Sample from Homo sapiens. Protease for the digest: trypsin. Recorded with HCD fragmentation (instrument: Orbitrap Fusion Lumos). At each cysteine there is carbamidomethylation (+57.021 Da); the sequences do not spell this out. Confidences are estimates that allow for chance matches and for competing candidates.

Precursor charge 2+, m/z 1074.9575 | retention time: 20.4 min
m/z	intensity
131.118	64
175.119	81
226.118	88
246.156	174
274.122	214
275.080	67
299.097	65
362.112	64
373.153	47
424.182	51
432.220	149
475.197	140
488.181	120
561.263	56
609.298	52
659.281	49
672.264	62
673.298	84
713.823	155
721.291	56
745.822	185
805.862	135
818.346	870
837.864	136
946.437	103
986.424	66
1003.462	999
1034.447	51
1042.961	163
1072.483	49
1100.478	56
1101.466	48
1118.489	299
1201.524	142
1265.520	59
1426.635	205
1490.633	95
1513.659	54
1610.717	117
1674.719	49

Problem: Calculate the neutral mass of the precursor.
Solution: 2147.900 Da = 2 × (m/z − 1.00728).

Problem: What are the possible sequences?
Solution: LCNSPSPQM(+15.99)N(+0.98)GKPCEGEAR
Probability correct: 95%

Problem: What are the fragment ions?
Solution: 175.119 -> y1, 226.118 -> internal PQ, 246.156 -> y2, 274.122 -> b2, 275.080 -> internal CN, 362.112 -> internal CNS, 373.153 -> internal PQM(+15.99), 432.220 -> y4, 475.197 -> b4, 488.181 -> internal PQM(+15.99)N(+0.98), 561.263 -> y5, 659.281 -> b6, 672.264 -> internal PSPQM(+15.99)N(+0.98), 673.298 -> internal PQM(+15.99)N(+0.98)GK, 713.823 -> y13-CH4SO 2+, 721.291 -> y6, 745.822 -> y13 2+, 805.862 -> y15-CH4SO 2+, 818.346 -> y7, 837.864 -> y15 2+, 946.437 -> y8, 1003.462 -> y9, 1042.961 -> p-CH4SO 2+, 1100.478 -> y10-H2O, 1101.466 -> y10-NH3, 1118.489 -> y10, 1201.524 -> y11-CH4SO, 1265.520 -> y11, 1426.635 -> y13-CH4SO, 1490.633 -> y13, 1513.659 -> y14-CH4SO, 1610.717 -> y15-CH4SO, 1674.719 -> y15